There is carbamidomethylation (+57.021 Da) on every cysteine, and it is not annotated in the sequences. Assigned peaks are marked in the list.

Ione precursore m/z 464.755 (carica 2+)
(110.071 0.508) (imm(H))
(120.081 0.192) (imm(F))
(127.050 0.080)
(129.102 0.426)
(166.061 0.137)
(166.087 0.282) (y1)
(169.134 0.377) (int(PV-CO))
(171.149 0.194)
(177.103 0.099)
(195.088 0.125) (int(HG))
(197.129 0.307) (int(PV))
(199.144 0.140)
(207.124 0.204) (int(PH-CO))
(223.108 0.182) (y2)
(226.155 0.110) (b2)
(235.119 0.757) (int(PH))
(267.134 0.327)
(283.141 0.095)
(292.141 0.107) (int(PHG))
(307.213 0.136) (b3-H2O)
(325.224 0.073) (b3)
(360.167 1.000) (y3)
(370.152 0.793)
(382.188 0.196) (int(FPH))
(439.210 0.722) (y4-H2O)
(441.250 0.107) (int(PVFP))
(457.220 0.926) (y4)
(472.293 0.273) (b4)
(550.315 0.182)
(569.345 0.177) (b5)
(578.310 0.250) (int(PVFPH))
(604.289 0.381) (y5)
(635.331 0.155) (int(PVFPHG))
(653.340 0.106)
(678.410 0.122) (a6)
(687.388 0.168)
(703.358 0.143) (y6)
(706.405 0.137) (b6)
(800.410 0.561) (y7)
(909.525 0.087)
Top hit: KPVFPHGF (99%)
Modified residues: none
Elemental formula: C47H65N11O9
Monoisotopic mass: 927.4967 Da
Cleavages seen: 7 of 7
Source protein: Alanine--glyoxylate aminotransferase 2, mitochondrial (CELE_T09B4.8, O02158)
Protein positions: 151-158
Residues the ladder does not order: none

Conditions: This sample is of Caenorhabditis elegans origin. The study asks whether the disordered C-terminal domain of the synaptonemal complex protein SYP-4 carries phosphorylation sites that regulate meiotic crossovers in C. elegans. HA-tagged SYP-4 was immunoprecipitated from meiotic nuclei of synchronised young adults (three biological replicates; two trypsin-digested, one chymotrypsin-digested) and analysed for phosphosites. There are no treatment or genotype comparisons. Conditions of this sample: strain: syp-4::ha(ie29); gfp::cosa-1(meIs8); genotype: HA-tagged SYP-4, GFP-tagged COSA-1; material: meiotic nuclei from germline; time: young adult (48 hours after L1); medium: peptone-enriched nematode growth medium with E. coli OP50; treatment: bait: anti-HA antibody (SYP-4::HA); extract: anti-HA immunoprecipitation, in-gel digestion. Cleavage enzyme: chymotrypsin.